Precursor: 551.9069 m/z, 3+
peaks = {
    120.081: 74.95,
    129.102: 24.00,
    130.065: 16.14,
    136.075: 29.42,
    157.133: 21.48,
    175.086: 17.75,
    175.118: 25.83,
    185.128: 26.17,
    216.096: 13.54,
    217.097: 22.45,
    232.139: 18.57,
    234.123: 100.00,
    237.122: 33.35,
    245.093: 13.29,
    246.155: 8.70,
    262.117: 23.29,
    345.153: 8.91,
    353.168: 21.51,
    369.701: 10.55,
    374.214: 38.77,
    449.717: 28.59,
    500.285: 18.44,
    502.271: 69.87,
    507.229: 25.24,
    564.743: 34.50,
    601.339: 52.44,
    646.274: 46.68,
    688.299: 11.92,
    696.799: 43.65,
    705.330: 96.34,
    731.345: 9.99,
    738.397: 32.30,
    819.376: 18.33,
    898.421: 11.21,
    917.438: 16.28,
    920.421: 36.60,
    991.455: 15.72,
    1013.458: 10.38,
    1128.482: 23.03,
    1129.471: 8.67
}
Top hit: NFTYDDC[Carbamidomethyl]HVQGAAR
Reliability: 0.99
Mods: carbamidomethylation on C7 | Theoretical neutral mass: 1652.7002 Da | Precursor mass error: -0.8 ppm | Matched intensity: 61% | Bonds covered: 11 of 13 | Species: Nasonia vitripennis | Stretches of unproven order: N1-F2, G11-A12
Fragment matches:
175.12 → y1
246.16 → y2
374.21 → y4
502.27 → y5
601.34 → y6
738.40 → y7
369.70 → y7 2+
898.42 → y8
449.72 → y8 2+
1013.46 → y9
507.23 → y9 2+
1128.48 → y10
564.74 → y10 2+
646.27 → y11 2+
696.80 → y12 2+
262.12 → b2
245.09 → b2-NH3
345.15 → b3-H2O
234.12 → a2
120.08 → immonium F
136.08 → immonium Y
Probable co-eluting peptide: IATNPNFDGR, charge 2, m/z 552.78; its peaks: b2 185.13, y2 232.14, y6 705.33, y7 819.38, y8 920.42, y9 991.46

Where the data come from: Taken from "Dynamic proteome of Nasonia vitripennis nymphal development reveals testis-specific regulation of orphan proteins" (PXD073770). In terms of species, the sample is from Nasonia vitripennis. enzyme=trypsin. Which instrument? Q Exactive HF.